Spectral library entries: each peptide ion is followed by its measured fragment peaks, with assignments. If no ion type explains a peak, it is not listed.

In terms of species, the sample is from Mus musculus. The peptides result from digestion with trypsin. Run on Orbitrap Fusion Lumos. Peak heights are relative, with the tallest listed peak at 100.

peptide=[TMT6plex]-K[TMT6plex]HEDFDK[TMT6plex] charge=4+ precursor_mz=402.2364
120.081 100 imm(F)
230.171 95 intact tag
242.168 10 b2 3+
285.182 7 b3 3+
294.218 53 b1 2+
323.525 23 b4 3+
362.748 80 b2 2+
376.277 84 y1
427.269 20 b3 2+
484.783 47 b4 2+
491.304 50 y2
587.429 12 b1
638.372 11 y3
Estimated probability: 0.99

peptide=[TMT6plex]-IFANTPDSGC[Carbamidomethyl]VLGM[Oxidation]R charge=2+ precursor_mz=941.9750
133.043 4 imm(C(cam))
158.093 7 y1-NH3
175.119 17 y1
213.087 4 int. PD
230.171 100 intact tag
300.120 4 int. PDS
305.092 4 int. SGC[Carbamidomethyl]
315.178 4 y3-CH4SO
315.260 38 a1
343.255 46 b1
428.262 4 y4-CH4SO
462.329 9 a2
490.324 26 b2
517.172 4 int. PDSGC[Carbamidomethyl]
527.333 3 y5-CH4SO
533.366 3 a3
561.361 15 b3
616.240 4 int. PDSGC[Carbamidomethyl]V
647.409 5 a4
675.404 21 b4
748.457 8 a5
776.452 16 b5
831.416 40 y8-CH4SO
909.973 5 precursor-CH4SO 2+
910.475 7 precursor-CH4SO 2+ M+1
988.530 6 b7
1043.495 13 y10-CH4SO
1258.586 4 y12-CH4SO
1329.623 6 y13-CH4SO
1476.692 6 y14-CH4SO
1477.694 8 y14-CH4SO M+1
Estimated probability: 0.99

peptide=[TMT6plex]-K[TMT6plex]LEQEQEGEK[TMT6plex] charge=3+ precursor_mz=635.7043
230.171 100 intact tag
294.218 20 b1 2+
350.760 14 b2 2+
376.276 51 y1
415.282 61 b3 2+
479.311 39 b4 2+
505.319 11 y2
543.832 39 b5 2+
562.341 65 y3
587.429 23 b1
607.862 36 b6 2+
629.698 12 precursor-H2O 3+
630.028 25 precursor-NH3 3+
672.383 14 b7 2+
691.383 38 y4
700.894 9 b8 2+
765.415 11 b9 2+
802.416 16 y5-NH3
819.442 17 y5
829.556 17 b3
948.484 17 y6
957.613 11 b4
1086.655 13 b5
1318.667 10 y9
Estimated probability: 0.99